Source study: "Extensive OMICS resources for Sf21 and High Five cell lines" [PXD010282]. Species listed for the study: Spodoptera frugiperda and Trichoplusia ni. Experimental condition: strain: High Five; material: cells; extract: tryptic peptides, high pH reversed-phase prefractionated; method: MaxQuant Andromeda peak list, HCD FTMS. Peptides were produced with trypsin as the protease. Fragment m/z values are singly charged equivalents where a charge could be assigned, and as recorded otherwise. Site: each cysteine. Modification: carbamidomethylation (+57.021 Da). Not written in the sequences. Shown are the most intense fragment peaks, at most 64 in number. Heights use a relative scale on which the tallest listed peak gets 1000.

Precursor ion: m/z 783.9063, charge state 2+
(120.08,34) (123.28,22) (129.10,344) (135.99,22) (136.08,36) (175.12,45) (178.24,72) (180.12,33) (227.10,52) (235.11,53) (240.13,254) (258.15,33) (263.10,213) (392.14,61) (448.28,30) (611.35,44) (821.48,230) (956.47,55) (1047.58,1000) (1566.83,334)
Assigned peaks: 120.08 = Imm-F | 129.10 = y1-H2O | 136.08 = Imm-Y | 227.10 = int. PE | 235.11 = a2 | 240.13 = int. EK-H2O | 258.15 = int. EK | 263.10 = b2 | 392.14 = b3 | 448.28 = y4 | 611.35 = y5 | 821.48 = y7 | 956.47 = b8 | 1047.58 = y9
Call: FDEKPEPIYSTLK
ID confidence: very high
Molecular formula: C73H111N15O23
Precursor mass error: +0.2 ppm
Cleavages seen: 6 of 12
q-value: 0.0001
From protein: Talin-1 isoform X1 (LOC113499982, A0A7E5W6Y1)
Taxon: Trichoplusia ni
Residues the ladder does not order: F1-D2, P5-E6, P7-I8, S10-K13